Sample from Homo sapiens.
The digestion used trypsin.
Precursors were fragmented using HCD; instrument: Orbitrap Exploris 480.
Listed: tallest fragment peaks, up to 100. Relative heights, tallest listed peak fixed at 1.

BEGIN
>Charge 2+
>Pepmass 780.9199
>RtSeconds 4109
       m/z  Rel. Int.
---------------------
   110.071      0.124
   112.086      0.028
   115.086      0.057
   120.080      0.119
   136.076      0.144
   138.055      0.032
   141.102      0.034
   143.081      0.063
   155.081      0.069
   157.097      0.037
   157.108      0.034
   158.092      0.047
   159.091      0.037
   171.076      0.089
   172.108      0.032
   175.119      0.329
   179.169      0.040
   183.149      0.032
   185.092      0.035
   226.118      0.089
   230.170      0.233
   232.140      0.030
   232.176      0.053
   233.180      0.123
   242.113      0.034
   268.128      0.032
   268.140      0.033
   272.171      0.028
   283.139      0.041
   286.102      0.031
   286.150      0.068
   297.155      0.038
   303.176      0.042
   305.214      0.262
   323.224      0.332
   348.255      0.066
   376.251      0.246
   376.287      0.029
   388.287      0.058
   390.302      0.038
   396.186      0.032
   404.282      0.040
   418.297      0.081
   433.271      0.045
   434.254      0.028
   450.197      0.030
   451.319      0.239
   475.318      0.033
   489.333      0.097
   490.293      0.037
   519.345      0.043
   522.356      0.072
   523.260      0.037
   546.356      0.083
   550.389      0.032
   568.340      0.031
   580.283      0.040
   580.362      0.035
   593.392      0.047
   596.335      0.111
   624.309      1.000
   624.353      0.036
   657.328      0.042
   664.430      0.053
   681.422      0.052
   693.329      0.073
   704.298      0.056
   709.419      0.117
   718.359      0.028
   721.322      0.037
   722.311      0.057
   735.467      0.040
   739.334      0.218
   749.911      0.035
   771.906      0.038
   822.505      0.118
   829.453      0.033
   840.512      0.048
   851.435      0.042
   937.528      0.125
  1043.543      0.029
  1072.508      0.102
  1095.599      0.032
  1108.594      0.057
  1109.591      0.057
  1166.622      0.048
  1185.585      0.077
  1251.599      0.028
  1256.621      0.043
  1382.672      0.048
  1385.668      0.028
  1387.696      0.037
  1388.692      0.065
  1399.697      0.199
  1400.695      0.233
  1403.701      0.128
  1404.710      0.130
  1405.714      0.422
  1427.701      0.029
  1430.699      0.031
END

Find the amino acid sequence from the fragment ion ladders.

In neutral form, the 2+ precursor at m/z 780.9199 has a mass of 1559.825 Da.

With water plus a proton (19.018) as the starting point, the y ladder from the C-terminus reads:
y1 175.119: +156.101 = R
y2 303.176: +128.057 = Q
y4 523.260: +220.084 = a gap that could be G + Y
y5 624.309: +101.049 = T
y6 739.334: +115.025 = maybe D
y? 1072.508: +333.174 = a gap, left open
y? 1185.585: +113.077 = L/I
Gap from the last y ion to MH+: 375.25 = A with the terminal +304.21

Stepping through the b ions from the N-terminus, beginning from a proton (1.007):
b1 376.251: +375.244 = A with the terminal +304.21
b2 489.333: +113.082 = L/I
b3 546.356: +57.023 = G
b4 709.419: +163.063 = Y
b5 822.505: +113.086 = L/I
b6 937.528: +115.023 = maybe D
b8 1095.599: +158.071 = a gap that could be A + S, or G + T
Last b ion to MH+ minus water: 447.22 = a gap, left open

The complement of y 523.260 lies 57.02 from b 1095.599: G
The complement of y 303.176 lies 163.06 from b 1095.599: Y

Together the steps give (+304.21)-ALGYL(115.023 Da)TGYQR, with each open stretch written as its mass. Mass does not tell L from I, so L stands for either.

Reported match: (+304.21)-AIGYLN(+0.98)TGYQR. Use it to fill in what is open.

115.023: N(+0.98), 115.027 by calculation
Total: 1559.827 Da calculated, 1559.825 Da from the precursor.

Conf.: 0.99
Peak assignments: immonium R-NH3 112.086, immonium Y 136.076, y1-H2O 157.108, y1-NH3 158.092, y1 175.119, y2-NH3 286.150, y2 303.176, whole tag 305.214, a1 348.255, b1 376.251, internal TGYQ 450.197, b2 489.333, y4 523.260, b3 546.356, y5 624.309, a4 681.422, b4 709.419, y6-H2O 721.322, y6-NH3 722.311, y6 739.334, p-H2O^2 771.906, b5 822.505, b6 937.528, y9 1072.508, b8 1095.599, y10 1185.585